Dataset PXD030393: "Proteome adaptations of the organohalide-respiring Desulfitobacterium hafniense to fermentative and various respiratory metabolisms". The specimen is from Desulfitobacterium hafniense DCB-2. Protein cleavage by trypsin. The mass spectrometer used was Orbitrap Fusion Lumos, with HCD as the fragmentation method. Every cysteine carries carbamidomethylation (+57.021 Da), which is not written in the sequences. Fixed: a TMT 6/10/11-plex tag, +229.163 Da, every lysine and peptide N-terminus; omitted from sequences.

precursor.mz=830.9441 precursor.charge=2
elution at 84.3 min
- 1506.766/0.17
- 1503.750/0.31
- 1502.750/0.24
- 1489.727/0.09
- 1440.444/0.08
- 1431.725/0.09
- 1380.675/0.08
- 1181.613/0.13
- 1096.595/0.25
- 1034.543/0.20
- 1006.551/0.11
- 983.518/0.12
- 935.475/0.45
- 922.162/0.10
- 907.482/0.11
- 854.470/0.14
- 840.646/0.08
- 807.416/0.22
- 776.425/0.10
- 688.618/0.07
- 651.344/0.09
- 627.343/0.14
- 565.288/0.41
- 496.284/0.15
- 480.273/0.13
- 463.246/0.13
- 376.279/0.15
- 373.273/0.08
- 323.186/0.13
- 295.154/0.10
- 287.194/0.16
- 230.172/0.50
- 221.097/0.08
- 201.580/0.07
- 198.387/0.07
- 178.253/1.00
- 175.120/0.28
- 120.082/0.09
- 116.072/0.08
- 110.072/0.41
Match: GYDIEQVFPAHR
Reliability: almost certain, 99%
PTMs: only the fixed ones | Elemental formula: C73[13C]4H114N19[15N]O21 | Theoretical neutral mass: 1659.8572 Da | Explained intensity: 55% | Bonds covered: 8 of 11 | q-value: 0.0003 | Species: Desulfitobacterium hafniense | Observed mass: 1659.874 Da
Peaks accounted for: [(175.120, "y1 +R"), (480.273, "y4 +PAH"), (627.343, "y5 +F"), (854.470, "y7 +QV"), (983.518, "y8 +E"), (1096.595, "y9 +I"), (287.194, "b1 +G"), (565.288, "b3 +YD"), (807.416, "b5 +IE"), (935.475, "b6 +Q"), (1034.543, "b7 +V"), (1181.613, "b8 +F"), (295.154, "y2-NH3"), (463.246, "y4-NH3"), (907.482, "a6"), (1006.551, "a7"), (110.072, "imm H"), (120.082, "imm F"), (230.172, "intact tag")]